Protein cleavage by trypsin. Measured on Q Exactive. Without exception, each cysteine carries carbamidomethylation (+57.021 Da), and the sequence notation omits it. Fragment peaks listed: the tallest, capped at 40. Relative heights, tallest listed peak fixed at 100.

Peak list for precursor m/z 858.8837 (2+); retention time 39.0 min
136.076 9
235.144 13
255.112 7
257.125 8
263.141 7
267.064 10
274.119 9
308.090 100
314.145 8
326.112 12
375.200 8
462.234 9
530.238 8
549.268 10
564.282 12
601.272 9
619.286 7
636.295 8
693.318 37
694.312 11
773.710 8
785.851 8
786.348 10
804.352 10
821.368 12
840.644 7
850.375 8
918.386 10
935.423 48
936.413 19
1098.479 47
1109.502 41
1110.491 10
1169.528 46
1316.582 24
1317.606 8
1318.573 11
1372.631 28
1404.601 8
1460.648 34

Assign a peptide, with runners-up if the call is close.
AGQGSFAYNQGSSSNNK
Probability correct: 99%

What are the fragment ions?
  136.076 immonium Y
  257.125 b3
  314.145 b4
  375.200 y3
  462.234 y4
  530.238 b6-H2O
  549.268 y5
  601.272 b7-H2O
  619.286 b7
  636.295 y6
  693.318 y7
  785.851 y15-H2O 2+
  786.348 y15-NH3 2+
  804.352 y8-NH3
  821.368 y8
  850.375 parent-NH3 2+
  918.386 y9-NH3
  935.423 y9
  1098.479 y10
  1169.528 y11
  1316.582 y12
  1460.648 y14

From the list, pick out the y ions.
y3, y4, y5, y6, y7, y8, y9, y10, y11, y12 and y14.

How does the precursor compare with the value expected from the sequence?
The calculated value is m/z 858.8822, and the resulting error is +1.7 ppm.

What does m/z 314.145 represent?
The identity of the m/z 314.145 peak is b4: the first 4 residues (AGQG), charge 1+.

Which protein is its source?
Putative secreted protein (A0A4D5RVE2, Ixodes scapularis), residues 200 to 216; it is shared, with other genes numbering 3.